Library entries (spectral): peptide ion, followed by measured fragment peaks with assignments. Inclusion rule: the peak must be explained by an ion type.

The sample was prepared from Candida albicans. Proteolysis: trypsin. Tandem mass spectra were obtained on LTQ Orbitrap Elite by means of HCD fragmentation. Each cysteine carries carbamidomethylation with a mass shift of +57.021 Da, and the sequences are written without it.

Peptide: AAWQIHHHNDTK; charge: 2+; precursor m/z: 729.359
101.0720	6	imm Q
110.0723	17	imm H
115.0876	8	a2
129.1032	14	y1-18
130.0873	6	y1-17
143.0825	7	b2
147.1137	14	y1
159.0927	100	imm W
230.1512	6	y2-18
248.1619	39	y2
252.1105	6	internal HN
258.1252	5	internal AW
275.1267	13	internal HH
315.1470	30	internal WQ
329.1630	16	b3
363.1890	6	y3
367.1389	7	internal HND
386.1851	6	internal AWQ
457.2224	18	b4
477.2332	15	y4
504.1978	7	internal HHND
556.7729	5	y9-17^2+
570.3123	5	b5
596.2872	4	y5-18
605.7822	13	b10^2+
614.2933	29	y5
647.2977	4	b11-18^2+
649.8151	5	y10-17^2+
658.3222	8	y10^2+
658.8257	9	y10^2+ isotope
679.3762	4	a6
707.3667	9	b6
720.3571	5	precursor-18^2+
720.8522	8	precursor-17^2+
733.3436	4	y6-18
751.3535	25	y6
844.4282	8	b7
870.3967	5	y7-18
888.4114	23	y7
981.4833	4	b8
1001.4969	14	y8
1129.5613	6	y9
1210.5538	8	b10
Match confidence: confident

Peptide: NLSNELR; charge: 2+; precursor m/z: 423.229
102.0558	3	imm E
112.0877	3	imm R-17
158.0932	7	y1-17
173.1297	3	internal LS-28
175.1200	29	y1
183.1138	27	internal LS-18
200.1405	90	a2
201.1241	2	internal LS
202.0833	7	internal SN
211.1087	6	b2-17
228.1355	12	b2
244.0939	4	internal NE
271.1776	7	y2-17
288.2044	28	y2
331.1263	8	internal SNE
417.2492	5	y3
514.2662	3	y4-17
531.2916	18	y4
600.3132	3	y5-18
601.2999	5	y5-17
618.3240	100	y5
731.4105	6	y6
Match confidence: confident

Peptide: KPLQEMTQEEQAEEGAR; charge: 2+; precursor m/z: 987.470
101.0719	9	imm Q
175.1201	32	y1
183.1503	13	internal PL-28
208.1459	5	b2-18
209.1293	8	b2-17
211.1453	12	internal PL
226.1563	33	b2
242.1516	7	internal LQ
258.1099	8	internal QE
303.1792	36	y3
321.2300	53	b3-18
339.2033	23	internal PLQ
339.2408	28	b3
371.1938	7	internal LQE
432.2207	25	y4
450.2763	18	b4-17
467.3008	9	b4
468.2464	16	internal PLQE
561.2648	10	y5
596.3427	17	b5
599.2900	7	internal PLQEM
632.3041	16	y6
727.3854	14	b6
760.3623	21	y7
828.4331	11	b7
889.4069	26	y8
914.4239	5	y16-18^2+
914.9181	6	y16-17^2+
923.4240	31	y16^2+
956.4998	7	b8
978.4668	51	precursor-18^2+
978.9626	100	precursor-17^2+
1018.4483	26	y9
1085.5356	7	b9
1129.4894	5	y10-17
1146.5092	27	y10
1214.5715	7	b10
1247.5568	46	y11
1378.6001	42	y12
1507.6461	32	y13
1618.6774	10	y14-17
1635.7041	33	y14
1748.7845	21	y15
1845.8423	16	y16
Match confidence: confident

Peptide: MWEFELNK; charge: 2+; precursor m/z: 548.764
102.0559	14	imm E
104.0539	86	imm M
120.0816	34	imm F
129.1032	51	y1-18
130.0872	13	y1-17
147.1138	26	y1
159.0927	50	imm W
215.1397	5	internal EL-28
228.1357	7	internal LN
243.1367	5	internal EL
244.1304	12	y2-17
249.1250	12	internal EF-28
259.1107	10	internal EF-18
261.1574	43	y2
277.1200	25	internal EF
290.1339	100	a2
316.1313	12	internal WE
318.1293	21	b2
374.2422	25	y3
388.1524	11	internal EFE-18
390.2067	4	y6^2+
406.1635	19	internal EFE
447.1731	5	b3
474.7290	5	y7-17^2+
485.2736	5	y4-18
503.2871	11	y4
592.2422	4	internal WEFE
650.3548	23	y5
761.3877	12	y6-18
779.3976	39	y6
965.4783	16	y7
Match confidence: confident